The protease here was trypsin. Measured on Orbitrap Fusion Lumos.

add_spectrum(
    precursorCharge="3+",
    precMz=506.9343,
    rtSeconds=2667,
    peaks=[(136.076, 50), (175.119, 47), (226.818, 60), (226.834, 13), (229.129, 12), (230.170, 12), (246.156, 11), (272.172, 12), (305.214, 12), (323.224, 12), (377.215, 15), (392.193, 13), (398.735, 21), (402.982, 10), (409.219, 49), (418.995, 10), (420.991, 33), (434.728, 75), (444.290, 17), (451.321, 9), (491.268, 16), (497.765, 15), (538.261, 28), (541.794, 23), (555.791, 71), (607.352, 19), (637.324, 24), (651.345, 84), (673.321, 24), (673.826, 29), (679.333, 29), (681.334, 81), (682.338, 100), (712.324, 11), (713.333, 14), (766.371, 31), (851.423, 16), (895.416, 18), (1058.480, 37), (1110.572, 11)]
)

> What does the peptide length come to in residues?
Peptide length = 9 residues.

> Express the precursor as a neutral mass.
Neutral mass: 1517.781 Da; formula: (m/z − 1.00728) × 3.

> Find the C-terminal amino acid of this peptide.
Arginine, i.e. R.

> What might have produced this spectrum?
  (+304.21)-RYEDLEYAR (99%)

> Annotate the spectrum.
imm Y = 136.076, y1 = 175.119, y2-NH3 = 229.129, y2 = 246.156, whole tag = 305.214, b3++ = 377.215, y3-NH3 = 392.193, y3 = 409.219, b4++ = 434.728, b5++ = 491.268, y4 = 538.261, b6++ = 555.791, b2-NH3 = 607.352, b7++ = 637.324, y5 = 651.345, y6 = 766.371, b4-NH3 = 851.423, y7 = 895.416, y8 = 1058.480, b6 = 1110.572

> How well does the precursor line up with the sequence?
Using the theoretical m/z of 506.9339, one obtains an error of +0.8 ppm.

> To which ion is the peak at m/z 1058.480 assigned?
m/z 1058.480: y8, the last 8 residues (YEDLEYAR), charge 1+.